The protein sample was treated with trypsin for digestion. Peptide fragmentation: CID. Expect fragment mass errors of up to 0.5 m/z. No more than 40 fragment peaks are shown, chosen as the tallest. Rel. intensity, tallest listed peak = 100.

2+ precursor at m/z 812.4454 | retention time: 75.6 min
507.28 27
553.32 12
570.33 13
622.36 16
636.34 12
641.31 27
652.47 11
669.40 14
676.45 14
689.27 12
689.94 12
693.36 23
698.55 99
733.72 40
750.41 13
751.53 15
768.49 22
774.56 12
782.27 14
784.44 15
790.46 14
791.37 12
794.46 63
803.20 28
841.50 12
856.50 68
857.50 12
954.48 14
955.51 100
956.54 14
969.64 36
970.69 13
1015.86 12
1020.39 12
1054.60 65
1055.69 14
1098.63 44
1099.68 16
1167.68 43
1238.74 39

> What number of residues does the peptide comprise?
Its length is 15 residues.

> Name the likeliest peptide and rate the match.
SANIALVVYADGEK[+8.0142]R[+10.0083]
Estimated confidence: 99%
Other possibilities: n/a

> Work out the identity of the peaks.
507.28 y(4), 553.32 b(6)-17, 570.33 b(6), 622.36 y(5), 652.47 b(7)-17, 669.40 b(7), 676.45 y(12)^2 or y(6)-17, 693.36 y(6), 733.72 y(13)^2, 750.41 b(8)-18, 751.53 b(8)-17, 768.49 b(8), 856.50 y(7), 857.50 y(7)+i, 955.51 y(8), 956.54 y(8)+i, 1054.60 y(9), 1055.69 y(9)+i, 1167.68 y(10), 1238.74 y(11)